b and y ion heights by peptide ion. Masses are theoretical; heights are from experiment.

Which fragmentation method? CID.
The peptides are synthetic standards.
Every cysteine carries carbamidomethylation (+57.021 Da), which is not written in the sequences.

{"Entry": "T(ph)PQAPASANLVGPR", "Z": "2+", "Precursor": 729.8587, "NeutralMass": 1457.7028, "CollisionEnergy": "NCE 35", "mz_array": [272.1717, 279.0740, 329.1932, 407.1326, 428.2616, 478.1697, 491.2774, 526.7960, 541.3456, 590.8253, 639.3517, 646.2596, 655.3886, 804.3287, 813.4577, 884.4948, 918.3717, 981.5476, 1031.4558, 1052.5847, 1130.5242, 1180.6433, 1187.5457], "intensity_array": [3, 2, 20, 15, 4, 33, 11, 5, 7, 18, 9, 3, 9, 1, 9, 7, 2, 100, 2, 28, 5, 2, 2], "label": ["y2", "b2", "y3", "b3", "y4", "b4", "y10++", "y11++", "y5", "y12++", "y13++", "b6", "y6", "b8", "y8", "y9", "b9", "y10", "b10", "y11", "b11", "y12", "b12"]}

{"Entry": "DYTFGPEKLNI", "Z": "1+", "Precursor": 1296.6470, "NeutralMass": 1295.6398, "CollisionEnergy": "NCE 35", "mz_array": [487.3239, 584.2351, 713.4192, 770.4407, 810.3304, 917.5091, 938.4254, 1018.5568, 1051.5095, 1165.5524, 1181.6201], "intensity_array": [8, 1, 21, 29, 5, 20, 11, 20, 100, 57, 66], "label": ["y4", "b5", "y6", "y7", "b7", "y8", "b8", "y9", "b9", "b10", "y10"]}

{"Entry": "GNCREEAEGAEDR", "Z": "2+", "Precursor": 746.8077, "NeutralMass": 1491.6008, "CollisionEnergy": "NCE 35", "mz_array": [290.1459, 332.1023, 419.1885, 438.6883, 473.6878, 488.2034, 490.2256, 502.1985, 503.2096, 537.7171, 547.2471, 581.2602, 602.2384, 617.2460, 659.7518, 661.2755, 676.2897, 718.2969, 817.3257, 876.3694, 946.3683, 1003.3898, 1005.4120, 1074.4269, 1203.4695, 1318.4965], "intensity_array": [33, 3, 4, 2, 3, 18, 5, 2, 2, 2, 100, 13, 2, 34, 5, 24, 15, 32, 21, 28, 90, 8, 26, 13, 51, 99], "label": ["y2", "b3", "y3", "y8++", "b8++", "b4", "y4", "b9++", "y9++", "b10++", "y5", "y10++", "b11++", "b5", "b12++", "y11++", "y6", "y12++", "b7", "y8", "b8", "b9", "y9", "b10", "b11", "b12"]}